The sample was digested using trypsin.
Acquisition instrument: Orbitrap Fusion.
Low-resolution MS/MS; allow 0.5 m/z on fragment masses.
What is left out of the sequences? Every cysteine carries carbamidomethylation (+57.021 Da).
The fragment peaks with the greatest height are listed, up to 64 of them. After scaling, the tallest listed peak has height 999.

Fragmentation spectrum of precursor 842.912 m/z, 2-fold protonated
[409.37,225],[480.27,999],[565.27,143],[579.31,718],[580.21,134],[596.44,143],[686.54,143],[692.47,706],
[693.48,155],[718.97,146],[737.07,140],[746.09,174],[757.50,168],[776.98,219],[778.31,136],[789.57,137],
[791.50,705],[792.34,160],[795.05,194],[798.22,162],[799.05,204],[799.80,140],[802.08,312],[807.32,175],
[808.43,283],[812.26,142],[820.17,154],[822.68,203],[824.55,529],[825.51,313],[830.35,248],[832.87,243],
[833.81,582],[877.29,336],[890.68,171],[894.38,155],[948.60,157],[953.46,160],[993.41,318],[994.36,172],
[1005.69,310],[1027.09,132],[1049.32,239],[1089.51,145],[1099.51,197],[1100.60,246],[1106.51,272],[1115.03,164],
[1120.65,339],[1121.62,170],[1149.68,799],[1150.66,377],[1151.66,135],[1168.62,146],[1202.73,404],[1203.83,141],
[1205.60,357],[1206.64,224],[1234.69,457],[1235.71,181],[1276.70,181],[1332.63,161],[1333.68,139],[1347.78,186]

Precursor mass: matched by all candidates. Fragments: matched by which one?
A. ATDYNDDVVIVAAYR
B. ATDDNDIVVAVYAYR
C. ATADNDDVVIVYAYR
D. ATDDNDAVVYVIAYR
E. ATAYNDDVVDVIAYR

Best fit: A
b and y ions that find a matching peak: 18 for A, 5 for B, 5 for C, 6 for D and 5 for E.

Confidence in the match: secure
Assigned peaks: 409.37 is y3; 480.27 is y4; 579.31 is y5; 692.47 is y6; 791.50 is y7; 890.68 is y8; 1005.69 is y9; 1120.65 is y10; 1234.69 is y11; 565.27 is b5; 894.38 is b8; 993.41 is b9; 1106.51 is b10; 1205.60 is b11; 1276.70 is b12; 1347.78 is b13; 778.31 is b7-NH3; 1089.51 is b10-NH3; 833.81 is parent-H2O++; 580.21 is y5 isotope; 693.48 is y6 isotope; 792.34 is y7 isotope; 994.36 is b9 isotope; 1121.62 is y10 isotope; 1206.64 is b11 isotope; 1235.71 is y11 isotope